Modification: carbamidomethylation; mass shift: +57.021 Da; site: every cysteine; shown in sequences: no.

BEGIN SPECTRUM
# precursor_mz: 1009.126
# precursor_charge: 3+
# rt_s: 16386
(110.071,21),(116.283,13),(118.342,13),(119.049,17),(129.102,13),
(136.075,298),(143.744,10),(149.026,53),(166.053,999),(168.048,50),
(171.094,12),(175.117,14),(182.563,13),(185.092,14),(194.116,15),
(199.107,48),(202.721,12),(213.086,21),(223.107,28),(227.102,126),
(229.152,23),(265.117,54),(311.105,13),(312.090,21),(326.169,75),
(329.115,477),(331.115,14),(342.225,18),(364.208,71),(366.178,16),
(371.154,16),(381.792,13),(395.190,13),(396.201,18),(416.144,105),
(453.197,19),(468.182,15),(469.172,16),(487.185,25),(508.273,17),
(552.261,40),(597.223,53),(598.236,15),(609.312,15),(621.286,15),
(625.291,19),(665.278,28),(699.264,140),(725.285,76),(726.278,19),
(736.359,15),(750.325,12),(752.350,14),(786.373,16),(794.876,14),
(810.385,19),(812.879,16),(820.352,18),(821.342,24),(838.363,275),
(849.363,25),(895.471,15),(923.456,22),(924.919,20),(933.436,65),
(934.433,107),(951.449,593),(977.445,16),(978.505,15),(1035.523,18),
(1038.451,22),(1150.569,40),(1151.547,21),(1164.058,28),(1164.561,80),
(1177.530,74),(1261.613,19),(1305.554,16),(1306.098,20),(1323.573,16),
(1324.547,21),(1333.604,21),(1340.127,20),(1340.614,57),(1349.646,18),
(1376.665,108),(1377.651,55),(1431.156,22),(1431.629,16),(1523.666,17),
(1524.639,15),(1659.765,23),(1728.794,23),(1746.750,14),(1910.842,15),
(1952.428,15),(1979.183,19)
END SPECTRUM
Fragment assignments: 166.053 -> y1; 329.115 -> y2; 416.144 -> y3; 487.185 -> y4; 699.264 -> y6; 1523.666 -> y14; 924.919 -> y17²⁺; 468.182 -> b4; 597.223 -> b5; 725.285 -> b6; 838.363 -> b7; 951.449 -> b8; 1177.530 -> b10; 1164.058 -> b21²⁺; 265.117 -> y2-CH4SO; 311.105 -> y2-H2O; 469.172 -> y4-H2O; 1305.554 -> y12-H2O; 820.352 -> b7-H2O; 821.342 -> b7-NH3; 933.436 -> b8-H2O; 934.433 -> b8-NH3; 786.373 -> b14-H2O²⁺; 1340.127 -> b25-H2O²⁺; 1340.614 -> b25-NH3²⁺; 923.456 -> a8; 185.092 -> int DP-CO; 199.107 -> int PE-CO; 213.086 -> int DP; 227.102 -> int PE; 326.169 -> int PEV; 366.178 -> int HID; 371.154 -> int PDAS; 453.197 -> int PEPE; 552.261 -> int PEPEV; 110.071 -> H immonium; 136.075 -> Y immonium
Candidate sequences: {"TDHNEQLIPEPEVSITSAHIDPDASYM[Oxidation]": 0.99}
Formula: C129H197N33O49S; Calculated mass: 3024.3659 Da; Source protein: Target of rapamycin complex subunit LST8 (MLST8, Q9BVC4); Protein positions: 159-185; Order not shown by the fragments: T1-N4, P9-E10, P11-V13, S14-D21, P22-D23

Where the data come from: Sample source (organism): Homo sapiens. The technique used to fragment the peptides was HCD.